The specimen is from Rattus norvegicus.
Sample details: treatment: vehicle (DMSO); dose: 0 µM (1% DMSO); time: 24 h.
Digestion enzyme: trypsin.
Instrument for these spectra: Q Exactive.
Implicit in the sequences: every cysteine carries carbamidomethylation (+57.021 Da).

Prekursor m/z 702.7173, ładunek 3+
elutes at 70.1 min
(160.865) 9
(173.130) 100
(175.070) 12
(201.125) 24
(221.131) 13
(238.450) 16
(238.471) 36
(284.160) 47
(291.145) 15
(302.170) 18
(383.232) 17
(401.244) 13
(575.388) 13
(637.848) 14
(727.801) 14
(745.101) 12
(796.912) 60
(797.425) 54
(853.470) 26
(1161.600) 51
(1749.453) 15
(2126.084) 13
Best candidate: SITVIGGGFLGSELACALGRK
Estimated probability: 90%
Calculated monoisotopic mass: 2105.1303 Da; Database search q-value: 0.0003; Source protein: Apoptosis-inducing factor 1, mitochondrial (Aifm1, Q9JM53); Position in protein: 301-321; Residues the ladder does not order: S1-I2, G6-F9, G11-K21
Interpreted peaks:
173.130,a2
201.125,b2
284.160,b3-18
302.170,b3
383.232,b4-18
401.244,b4
637.848,y12^2
796.912,y16^2
853.470,y17^2
1161.600,y11